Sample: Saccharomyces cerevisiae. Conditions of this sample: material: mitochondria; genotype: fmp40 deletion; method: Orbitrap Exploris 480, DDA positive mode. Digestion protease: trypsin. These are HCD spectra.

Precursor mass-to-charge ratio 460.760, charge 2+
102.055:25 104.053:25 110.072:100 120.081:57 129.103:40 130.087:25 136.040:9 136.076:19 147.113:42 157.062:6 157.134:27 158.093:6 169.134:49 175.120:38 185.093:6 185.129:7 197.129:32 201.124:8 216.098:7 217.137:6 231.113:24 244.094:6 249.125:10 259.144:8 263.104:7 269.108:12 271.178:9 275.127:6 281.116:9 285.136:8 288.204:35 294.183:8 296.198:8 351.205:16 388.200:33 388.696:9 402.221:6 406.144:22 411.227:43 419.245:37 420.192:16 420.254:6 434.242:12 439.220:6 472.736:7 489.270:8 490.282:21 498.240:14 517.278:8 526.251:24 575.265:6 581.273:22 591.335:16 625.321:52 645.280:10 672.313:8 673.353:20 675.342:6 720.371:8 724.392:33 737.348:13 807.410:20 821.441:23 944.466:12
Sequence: VPVVSYEK - 99%
Molecular formula: C43H69N9O13 | Matched intensity: 36% | Backbone bonds with an ion: 6 of 7 | Protein match: Leucine--tRNA ligase, mitochondrial (NAM2, P11325)
Explained peaks: 102.055 imm E | 129.103 y1-H2O | 130.087 y1-NH3 | 136.076 imm Y | 147.113 y1 | 169.134 a2 | 197.129 b2 | 296.198 b3 | 402.221 y7-H2O^2 | 411.227 y7^2 | 439.220 y3 | 526.251 y4 | 625.321 y5 | 675.342 int. PVVSYE | 724.392 y6 | 821.441 y7
Further peaks fit a co-eluting peptide: NEVFHMHHSETAMLR/4 at m/z 460.47, with 175.120 y1 | 244.094 b2 | 288.204 y2 | 419.245 y3 | 490.282 y4 | 591.335 y5 | 720.371 y6 | 807.410 y7 | 944.466 y8